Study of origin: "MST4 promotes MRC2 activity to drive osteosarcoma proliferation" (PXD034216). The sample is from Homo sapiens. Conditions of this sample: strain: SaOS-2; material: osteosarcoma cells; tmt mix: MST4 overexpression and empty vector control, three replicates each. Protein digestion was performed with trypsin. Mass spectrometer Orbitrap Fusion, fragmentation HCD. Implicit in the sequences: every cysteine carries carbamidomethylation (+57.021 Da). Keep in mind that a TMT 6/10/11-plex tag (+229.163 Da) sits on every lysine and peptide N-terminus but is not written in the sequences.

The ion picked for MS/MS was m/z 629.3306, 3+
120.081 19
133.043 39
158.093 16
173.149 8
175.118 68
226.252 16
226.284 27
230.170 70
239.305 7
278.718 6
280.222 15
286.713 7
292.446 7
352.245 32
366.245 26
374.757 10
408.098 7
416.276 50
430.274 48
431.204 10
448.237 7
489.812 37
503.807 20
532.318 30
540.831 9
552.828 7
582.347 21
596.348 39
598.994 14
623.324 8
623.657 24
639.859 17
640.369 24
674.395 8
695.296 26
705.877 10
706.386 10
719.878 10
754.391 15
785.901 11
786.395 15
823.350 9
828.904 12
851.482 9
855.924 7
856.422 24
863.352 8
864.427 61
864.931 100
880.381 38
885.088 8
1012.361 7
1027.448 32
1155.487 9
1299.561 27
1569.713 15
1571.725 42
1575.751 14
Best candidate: KGSQFGQSCCLR, probability 0.99
Modified residues: only the fixed ones
Chemical formula: C73[13C]8H134N22[15N]2O23S2
Calculated monoisotopic mass: 1884.9704 Da
Precursor error: -0.2 ppm
Share of listed intensity explained: 49%
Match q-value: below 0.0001
Protein: Bifunctional glutamate/proline--tRNA ligase (EPRS1, P07814)
Precursor neutral mass: 1884.970 Da
Residues the ladder does not order: G2-S3, C10-L11
Ions assigned:
120.081 19 immonium F
133.043 39 immonium C(cam)
158.093 16 y1-NH3
173.149 8 none
175.118 68 y1
226.252 16 none
226.284 27 none
230.170 70 cleaved tag
239.305 7 none
278.718 6 none
280.222 15 none
286.713 7 none
292.446 7 none
352.245 32 none
366.245 26 b3++
374.757 10 none
408.098 7 int. SCC
416.276 50 none
430.274 48 b4++
431.204 10 y3-NH3
448.237 7 y3
489.812 37 none
503.807 20 b5++
532.318 30 b6++
540.831 9 none
552.828 7 none
582.347 21 none
596.348 39 b7++
598.994 14 none
623.324 8 p-H2O+++
623.657 24 p-NH3+++
639.859 17 b8++
640.369 24 none
674.395 8 none
695.296 26 y5
705.877 10 none
706.386 10 none
719.878 10 b9++
754.391 15 none
785.901 11 none
786.395 15 none
823.350 9 y6
828.904 12 none
851.482 9 none
855.924 7 none
856.422 24 b11++
863.352 8 y7-NH3
864.427 61 none
864.931 100 none
880.381 38 y7
885.088 8 none
1012.361 7 none
1027.448 32 y8
1155.487 9 y9
1299.561 27 y11
1569.713 15 none
1571.725 42 none
1575.751 14 none